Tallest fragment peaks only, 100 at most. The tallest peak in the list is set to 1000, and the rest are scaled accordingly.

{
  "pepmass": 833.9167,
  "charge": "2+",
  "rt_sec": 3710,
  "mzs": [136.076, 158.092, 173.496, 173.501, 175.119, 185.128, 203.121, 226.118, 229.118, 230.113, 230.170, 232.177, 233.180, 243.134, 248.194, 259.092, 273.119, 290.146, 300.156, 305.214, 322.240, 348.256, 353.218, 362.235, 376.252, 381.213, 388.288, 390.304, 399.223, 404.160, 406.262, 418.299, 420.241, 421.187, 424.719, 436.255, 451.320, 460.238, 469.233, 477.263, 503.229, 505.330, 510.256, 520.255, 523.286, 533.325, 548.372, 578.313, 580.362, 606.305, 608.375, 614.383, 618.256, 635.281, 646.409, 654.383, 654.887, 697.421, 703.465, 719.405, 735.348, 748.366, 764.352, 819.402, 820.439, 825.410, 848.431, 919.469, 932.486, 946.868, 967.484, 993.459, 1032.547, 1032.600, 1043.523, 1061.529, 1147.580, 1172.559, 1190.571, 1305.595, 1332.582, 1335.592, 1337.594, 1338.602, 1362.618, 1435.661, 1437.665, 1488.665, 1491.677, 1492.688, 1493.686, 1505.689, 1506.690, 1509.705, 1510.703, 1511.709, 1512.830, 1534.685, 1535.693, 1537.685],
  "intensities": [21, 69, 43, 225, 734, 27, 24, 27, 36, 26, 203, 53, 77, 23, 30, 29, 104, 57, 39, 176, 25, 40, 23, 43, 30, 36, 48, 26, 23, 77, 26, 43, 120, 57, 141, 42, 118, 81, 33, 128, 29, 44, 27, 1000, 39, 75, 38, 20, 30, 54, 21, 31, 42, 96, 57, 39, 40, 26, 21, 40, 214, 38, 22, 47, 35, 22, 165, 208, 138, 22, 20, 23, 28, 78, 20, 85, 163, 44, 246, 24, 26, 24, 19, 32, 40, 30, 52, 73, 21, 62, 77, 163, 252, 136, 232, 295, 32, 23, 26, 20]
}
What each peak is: {"y1 +R": 175.119, "y2 +D": 290.146, "y3 +M": 421.187, "y4 +V": 520.255, "y5 +D": 635.281, "y6 +I": 748.366, "y7 +A": 819.402, "y8 +L": 932.486, "y9 +E": 1061.529, "y10 +E": 1190.571, "y11 +D": 1305.595, "b1 +[+304.2071]-G": 362.235, "b2 +D": 477.263, "b3 +E": 606.305, "b4 +E": 735.348, "b5 +L": 848.431, "b6 +A": 919.469, "b7 +I": 1032.547, "b8 +D": 1147.580, "y1-NH3": 158.092, "y2-NH3": 273.119, "y3-NH3": 404.160, "y4-NH3": 503.229, "y5-NH3": 618.256, "y9-H2O": 1043.523, "y10-H2O": 1172.559, "a3": 578.313, "a5": 820.439, "precursor-NH3²⁺": 825.410, "int LA": 185.128, "int ID": 229.118, "int EL": 243.134, "int EE": 259.092, "int AID": 300.156, "int AIDV": 399.223, "intact tag": 305.214}
Interpretation: [+304.2071]-GDEELAIDVMDR
Probability correct: 99%
Mods: a TMTpro tag on the N-terminus | Molecular formula: C63[13C]7H116N16[15N]2O26S | Theoretical neutral mass: 1665.8204 Da | Precursor mass error: -1.0 ppm | Intensity explained: 53% | Order taken from the database: none

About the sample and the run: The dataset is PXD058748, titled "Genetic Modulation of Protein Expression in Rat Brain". The specimen is from Rattus norvegicus. Sample details: material: whole brain. Protease: trypsin. Instrument: Orbitrap Fusion, HCD.